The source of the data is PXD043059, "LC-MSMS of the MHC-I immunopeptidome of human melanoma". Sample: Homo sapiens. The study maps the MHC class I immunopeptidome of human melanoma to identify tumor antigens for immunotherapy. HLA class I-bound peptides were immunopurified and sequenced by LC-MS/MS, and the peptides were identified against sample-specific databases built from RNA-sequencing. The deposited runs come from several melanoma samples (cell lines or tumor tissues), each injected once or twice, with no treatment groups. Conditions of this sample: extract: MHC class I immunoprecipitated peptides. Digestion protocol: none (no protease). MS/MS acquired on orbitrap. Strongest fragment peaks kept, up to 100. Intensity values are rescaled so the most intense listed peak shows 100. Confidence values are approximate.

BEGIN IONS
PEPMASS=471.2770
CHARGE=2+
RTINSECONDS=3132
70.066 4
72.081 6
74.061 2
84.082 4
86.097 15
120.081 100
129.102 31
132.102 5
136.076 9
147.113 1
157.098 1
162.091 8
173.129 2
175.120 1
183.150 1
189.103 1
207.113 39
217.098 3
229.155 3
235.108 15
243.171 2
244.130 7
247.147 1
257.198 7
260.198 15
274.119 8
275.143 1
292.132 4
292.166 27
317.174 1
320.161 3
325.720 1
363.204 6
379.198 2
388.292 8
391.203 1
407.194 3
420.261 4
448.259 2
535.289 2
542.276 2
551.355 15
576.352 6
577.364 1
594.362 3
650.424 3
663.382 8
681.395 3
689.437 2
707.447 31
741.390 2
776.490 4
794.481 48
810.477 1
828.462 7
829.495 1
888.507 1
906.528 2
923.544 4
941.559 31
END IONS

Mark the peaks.
132.102 is y1 +L, 260.198 is y2 +K, 388.292 is y3 +K, 551.355 is y4 +Y, 650.424 is y5 +V, 325.720 is y5²⁺, 707.447 is y6 +G, 794.481 is y7 +S, 235.108 is b2 +FS, 292.132 is b3 +G, 391.203 is b4 +V, 243.171 is y2-NH3, 217.098 is b2-H2O, 274.119 is b3-H2O, 207.113 is a2, 363.204 is a4, 129.102 is int(GV-CO), 157.098 is int(GV), 244.130 is int(SGV), 257.198 is int(KK), 292.166 is int(YK), 320.161 is int(GVY), 407.194 is int(SGVY), 420.261 is int(YKK), 448.259 is int(GVYK), 72.081 is V immonium, 84.082 is K-NH3 immonium, 86.097 is L/I immonium, 120.081 is F immonium, 136.076 is Y immonium

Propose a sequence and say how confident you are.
{"FSGVYKKL": "very high"}

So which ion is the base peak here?
The signal at m/z 120.081 is annotated F immonium: the immonium ion of phenylalanine.

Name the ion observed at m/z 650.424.
The annotation at m/z 650.424 is y5, which stands for the last 5 residues (VYKKL), charge 1+.

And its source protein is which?
Small ribosomal subunit protein eS7 (RPS7, P62081), residues 173 to 180.